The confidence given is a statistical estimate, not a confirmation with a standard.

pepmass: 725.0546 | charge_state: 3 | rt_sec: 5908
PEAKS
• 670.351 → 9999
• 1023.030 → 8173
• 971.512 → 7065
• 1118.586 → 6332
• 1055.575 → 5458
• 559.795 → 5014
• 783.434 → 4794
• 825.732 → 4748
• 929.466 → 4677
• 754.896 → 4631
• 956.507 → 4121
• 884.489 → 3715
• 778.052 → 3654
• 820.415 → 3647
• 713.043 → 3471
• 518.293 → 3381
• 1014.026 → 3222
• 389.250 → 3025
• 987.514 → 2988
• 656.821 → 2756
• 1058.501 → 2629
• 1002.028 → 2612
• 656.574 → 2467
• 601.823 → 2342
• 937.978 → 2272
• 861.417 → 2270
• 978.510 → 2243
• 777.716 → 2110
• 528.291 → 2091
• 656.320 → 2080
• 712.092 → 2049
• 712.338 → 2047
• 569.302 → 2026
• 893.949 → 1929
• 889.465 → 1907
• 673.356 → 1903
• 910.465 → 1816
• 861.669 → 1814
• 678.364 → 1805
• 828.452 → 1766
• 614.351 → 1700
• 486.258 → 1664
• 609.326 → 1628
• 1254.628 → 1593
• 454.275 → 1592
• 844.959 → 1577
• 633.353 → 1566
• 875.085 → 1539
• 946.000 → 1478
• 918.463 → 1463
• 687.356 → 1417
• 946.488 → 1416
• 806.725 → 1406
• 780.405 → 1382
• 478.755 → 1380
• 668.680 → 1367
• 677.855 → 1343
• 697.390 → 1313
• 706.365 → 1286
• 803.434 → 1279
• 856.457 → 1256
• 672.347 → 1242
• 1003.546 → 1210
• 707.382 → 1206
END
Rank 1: KAVSEVVDQVFSTITDHVAK
Certainty: 0.99
Mods: none
Mass error: -0.3 ppm
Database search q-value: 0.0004
Precursor neutral mass: 2172.142 Da
Residues whose order the peaks leave open: S4-V6, V7-D8, H17-V18
Fragment matches: {"y6": 670.351, "y19^2": 1023.030, "y9": 971.512, "y10": 1118.586, "b10": 1055.575, "y10^2": 559.795, "y7": 783.434, "y17-17^2": 929.466, "b9": 956.507, "y8": 884.489, "b19^2": 1014.026, "y18^2": 987.514, "b11^2": 601.823, "y17^2": 937.978, "b18^2": 978.510, "b10^2": 528.291, "y5": 569.302, "y12^2": 673.356, "b8": 828.452, "b6": 614.351, "y9^2": 486.258, "y11^2": 609.326, "y4": 454.275, "b13-17^2": 687.356, "y14^2": 780.405, "b9^2": 478.755}

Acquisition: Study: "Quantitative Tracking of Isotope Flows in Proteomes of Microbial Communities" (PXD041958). Experimental condition: organism: acid mine drainage microbial community; material: biofilm; time: time point 0; setting: laboratory bioreactor, 40 °C, aerobic. The peptides result from digestion with trypsin. Measured on LTQ Orbitrap Velos (CID).